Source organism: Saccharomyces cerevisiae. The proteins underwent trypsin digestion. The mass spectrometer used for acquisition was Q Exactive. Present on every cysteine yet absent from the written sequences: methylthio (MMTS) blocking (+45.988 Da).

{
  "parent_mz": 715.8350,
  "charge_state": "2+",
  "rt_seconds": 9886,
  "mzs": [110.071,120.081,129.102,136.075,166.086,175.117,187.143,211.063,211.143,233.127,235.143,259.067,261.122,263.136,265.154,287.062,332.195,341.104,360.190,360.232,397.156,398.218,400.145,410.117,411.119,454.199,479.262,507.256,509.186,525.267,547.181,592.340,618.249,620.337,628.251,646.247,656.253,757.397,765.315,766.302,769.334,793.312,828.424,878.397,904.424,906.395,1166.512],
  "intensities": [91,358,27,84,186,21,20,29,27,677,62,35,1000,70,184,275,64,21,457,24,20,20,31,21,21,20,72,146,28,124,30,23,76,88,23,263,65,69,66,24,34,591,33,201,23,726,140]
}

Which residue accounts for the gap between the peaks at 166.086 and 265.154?
Delta = 99.068; match: valine (V) (residue mass 99.068).

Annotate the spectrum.
166.086 -> y1 +F, 265.154 -> y2 +V, 525.267 -> y4 +PY, 287.062 -> b2 +HC, 547.181 -> b4 +PY, 646.247 -> b5 +V, 793.312 -> b6 +F, 397.156 -> b6²⁺, 906.395 -> b7 +I, 1166.512 -> b9 +PY, 507.256 -> y4-H2O, 259.067 -> a2, 618.249 -> a5, 765.315 -> a6, 878.397 -> a7, 211.143 -> int IP, 233.127 -> int PY-CO, 235.143 -> int YV-CO, 261.122 -> int PY, 263.136 -> int YV, 360.190 -> int PYV, 410.117 -> int CPY, 509.186 -> int CPYV, 110.071 -> imm H, 120.081 -> imm F, 136.075 -> imm Y

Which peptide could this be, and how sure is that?
HCPYVFIPYVF, probability 99%

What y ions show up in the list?
y1, y2 and y4.